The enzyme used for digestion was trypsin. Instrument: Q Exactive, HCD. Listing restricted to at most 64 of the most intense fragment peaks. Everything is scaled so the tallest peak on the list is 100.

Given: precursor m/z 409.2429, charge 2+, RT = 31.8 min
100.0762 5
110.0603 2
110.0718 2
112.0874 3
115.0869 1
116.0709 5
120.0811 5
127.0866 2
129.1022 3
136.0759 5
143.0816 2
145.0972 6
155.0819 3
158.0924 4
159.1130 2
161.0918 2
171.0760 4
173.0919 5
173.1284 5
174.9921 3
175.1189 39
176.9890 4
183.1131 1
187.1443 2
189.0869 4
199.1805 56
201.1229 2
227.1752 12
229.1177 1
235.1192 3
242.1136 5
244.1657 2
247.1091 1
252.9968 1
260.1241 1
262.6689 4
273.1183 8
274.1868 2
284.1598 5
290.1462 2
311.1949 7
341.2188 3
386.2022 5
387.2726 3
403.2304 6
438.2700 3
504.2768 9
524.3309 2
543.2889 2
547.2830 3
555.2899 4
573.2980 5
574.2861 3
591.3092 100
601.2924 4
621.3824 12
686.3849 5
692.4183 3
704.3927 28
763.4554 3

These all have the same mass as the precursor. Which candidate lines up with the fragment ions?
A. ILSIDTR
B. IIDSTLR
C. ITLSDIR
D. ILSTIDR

Option D.

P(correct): 99%
Interpreted peaks: 112.0874 -> immonium R-NH3 | 158.0924 -> y1-NH3 | 161.0918 -> int(ST-CO) | 171.0760 -> int(ST-H2O) | 173.1284 -> int(LS-CO) | 175.1189 -> y1 | 183.1131 -> int(LS-H2O) | 189.0869 -> int(ST) | 199.1805 -> a2 | 201.1229 -> int(LS) | 227.1752 -> b2 | 229.1177 -> int(ID) | 273.1183 -> y2-NH3 | 290.1462 -> y2 | 386.2022 -> y3-NH3 | 403.2304 -> y3 | 504.2768 -> y4 | 573.2980 -> y5-H2O | 574.2861 -> y5-NH3 | 591.3092 -> y5 | 686.3849 -> y6-H2O | 704.3927 -> y6